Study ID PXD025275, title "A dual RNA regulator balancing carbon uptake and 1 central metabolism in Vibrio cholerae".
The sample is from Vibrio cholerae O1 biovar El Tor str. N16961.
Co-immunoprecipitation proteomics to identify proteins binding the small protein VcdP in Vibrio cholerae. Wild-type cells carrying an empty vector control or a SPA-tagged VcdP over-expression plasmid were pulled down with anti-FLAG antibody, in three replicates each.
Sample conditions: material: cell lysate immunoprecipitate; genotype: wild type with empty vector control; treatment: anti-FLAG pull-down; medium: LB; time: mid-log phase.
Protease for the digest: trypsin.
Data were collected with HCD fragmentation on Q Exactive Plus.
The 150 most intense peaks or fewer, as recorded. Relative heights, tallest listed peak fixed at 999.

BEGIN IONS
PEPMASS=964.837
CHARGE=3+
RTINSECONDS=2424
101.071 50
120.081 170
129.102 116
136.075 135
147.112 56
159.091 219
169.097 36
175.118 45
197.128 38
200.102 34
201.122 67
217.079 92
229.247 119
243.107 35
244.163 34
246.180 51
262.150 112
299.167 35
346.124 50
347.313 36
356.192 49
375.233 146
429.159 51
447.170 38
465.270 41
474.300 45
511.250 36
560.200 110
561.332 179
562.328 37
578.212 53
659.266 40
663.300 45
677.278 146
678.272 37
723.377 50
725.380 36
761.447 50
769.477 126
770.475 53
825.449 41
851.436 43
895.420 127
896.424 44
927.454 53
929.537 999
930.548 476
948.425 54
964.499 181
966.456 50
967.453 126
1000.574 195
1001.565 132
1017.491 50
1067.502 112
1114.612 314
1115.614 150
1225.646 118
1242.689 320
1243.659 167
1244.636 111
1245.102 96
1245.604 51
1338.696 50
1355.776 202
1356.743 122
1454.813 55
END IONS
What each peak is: 175.12: y1 +R; 262.15: y2 +S; 375.23: y3 +I; 474.30: y4 +V; 561.33: y5 +S; 761.45: y7 +SI; 929.54: y9 +PA; 465.27: y9(2+); 1000.57: y10 +A; 1114.61: y11 +N; 1242.69: y12 +Q; 1454.81: y14 +VI; 1338.70: y26(2+); 217.08: b2 +TD; 346.12: b3 +E; 447.17: b4 +T; 578.21: b5 +M; 677.28: b6 +V; 948.43: b9 +VTA; 1225.65: y12-17; 429.16: b4-18; 560.20: b5-18; 659.27: b6-18; 169.10: int(AP); 200.10: int(AQ); 201.12: int(VT); 243.11: int(QN); 299.17: int(AQV); 356.19: int(IQN); 101.07: Imm-Q; 136.08: Imm-Y; 930.55: y9 iso1; 1115.61: y11 iso1
Ranking:
1. TDETMVVTAAGYAQVIQNAPASISVISR | 90%
PTMs: none
Elemental formula: C124H206N34O43S
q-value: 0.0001
From protein: Iron-regulated outer membrane virulence protein (irgA, P0C6R0)
Residues: 31-58
Precursor neutral mass: 2891.489 Da
Stretches of unproven order: T1-D2, V7-A9, A10-Q14, V15-I16, P20-A21, S22-I23